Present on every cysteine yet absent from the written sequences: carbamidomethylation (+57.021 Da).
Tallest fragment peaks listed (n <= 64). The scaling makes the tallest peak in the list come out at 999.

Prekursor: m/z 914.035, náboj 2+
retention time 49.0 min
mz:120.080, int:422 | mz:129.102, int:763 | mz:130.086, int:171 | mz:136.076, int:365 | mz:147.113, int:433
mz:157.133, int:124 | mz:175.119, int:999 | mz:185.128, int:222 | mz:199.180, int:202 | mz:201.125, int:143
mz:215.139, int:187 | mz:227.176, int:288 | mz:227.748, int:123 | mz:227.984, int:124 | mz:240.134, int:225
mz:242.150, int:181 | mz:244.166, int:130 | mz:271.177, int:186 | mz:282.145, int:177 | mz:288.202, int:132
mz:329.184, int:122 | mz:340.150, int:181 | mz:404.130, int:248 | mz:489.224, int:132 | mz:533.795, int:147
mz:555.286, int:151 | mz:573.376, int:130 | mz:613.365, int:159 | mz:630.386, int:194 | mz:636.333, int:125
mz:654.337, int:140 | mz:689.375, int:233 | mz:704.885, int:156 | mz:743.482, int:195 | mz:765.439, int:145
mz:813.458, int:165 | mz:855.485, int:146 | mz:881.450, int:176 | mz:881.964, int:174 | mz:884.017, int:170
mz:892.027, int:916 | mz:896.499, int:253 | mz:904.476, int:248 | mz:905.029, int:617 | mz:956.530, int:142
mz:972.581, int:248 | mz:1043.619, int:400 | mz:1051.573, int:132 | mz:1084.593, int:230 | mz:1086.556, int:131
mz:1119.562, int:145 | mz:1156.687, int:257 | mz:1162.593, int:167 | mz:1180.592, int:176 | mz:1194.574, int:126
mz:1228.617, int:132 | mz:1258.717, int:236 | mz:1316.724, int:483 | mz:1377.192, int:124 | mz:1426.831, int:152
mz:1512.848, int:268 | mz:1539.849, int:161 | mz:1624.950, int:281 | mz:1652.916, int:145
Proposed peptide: ALLGRCLATQLGATLLR (0.99)
Molecular formula: C79H143N25O22S | Theoretical neutral mass: 1826.0560 Da | Bond coverage: 12 of 16
Ion assignments:
| m/z | ion |
|---|---|
| 175.119 | y1 |
| 288.202 | y2 |
| 573.376 | y5 |
| 630.386 | y6 |
| 743.482 | y7 |
| 972.581 | y9 |
| 1043.619 | y10 |
| 1156.687 | y11 |
| 1316.724 | y12 |
| 765.439 | y14++ |
| 185.128 | b2 |
| 855.485 | b8 |
| 956.530 | b9 |
| 1084.593 | b10 |
| 1539.849 | b15 |
| 271.177 | y2-NH3 |
| 613.365 | y6-NH3 |
| 1512.848 | y14-NH3 |
| 1624.950 | y15-H2O |
| 813.458 | y15-NH3++ |
| 654.337 | b6-NH3 |
| 533.795 | b10-H2O++ |
| 704.885 | b14-H2O++ |
| 157.133 | a2 |
| 905.029 | precursor-H2O++ |
| 199.180 | int(LL-CO) |
| 215.139 | int(TL) |
| 227.176 | int(LL) |
| 242.150 | int(QL) |

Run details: Sample conditions: run type: standard. Note that fragmentation was by HCD. Sample: chemically synthesised peptides.